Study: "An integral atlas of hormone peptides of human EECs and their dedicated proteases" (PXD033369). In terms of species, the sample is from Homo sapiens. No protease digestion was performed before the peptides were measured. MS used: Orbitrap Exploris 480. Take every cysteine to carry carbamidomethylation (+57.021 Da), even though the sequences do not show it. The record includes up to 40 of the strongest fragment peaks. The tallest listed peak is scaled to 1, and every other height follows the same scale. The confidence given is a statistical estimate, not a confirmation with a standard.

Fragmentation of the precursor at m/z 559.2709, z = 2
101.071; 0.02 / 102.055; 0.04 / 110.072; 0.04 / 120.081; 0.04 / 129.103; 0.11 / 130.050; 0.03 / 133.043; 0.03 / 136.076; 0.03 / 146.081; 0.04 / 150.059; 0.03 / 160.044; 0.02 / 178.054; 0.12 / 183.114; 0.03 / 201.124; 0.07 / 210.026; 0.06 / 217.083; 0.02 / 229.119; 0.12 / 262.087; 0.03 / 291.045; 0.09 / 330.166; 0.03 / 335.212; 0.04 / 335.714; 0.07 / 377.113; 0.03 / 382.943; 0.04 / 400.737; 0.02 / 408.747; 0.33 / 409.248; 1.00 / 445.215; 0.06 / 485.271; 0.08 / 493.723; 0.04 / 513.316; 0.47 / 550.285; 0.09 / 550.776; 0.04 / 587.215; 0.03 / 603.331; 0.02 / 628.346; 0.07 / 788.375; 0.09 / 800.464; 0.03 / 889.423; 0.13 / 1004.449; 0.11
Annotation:
513.32 → y4
628.35 → y5
788.38 → y6
889.42 → y7
445.22 → y7^2+
1004.45 → y8
229.12 → b2
330.17 → b3
493.72 → b8^2+
587.22 → b5-H2O
201.12 → a2
377.11 → internal DTC
101.07 → imm Q
133.04 → imm C(cam)
First choice: LDTCDPRQL
Confidence: secure
Not ruled out: -
Molecular formula: C45H76N14O17S; Theoretical neutral mass: 1116.5234 Da; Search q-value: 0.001; Taxon: Homo sapiens; Measured neutral mass: 1116.527 Da; Order not fixed by the main ion series: P6-Q8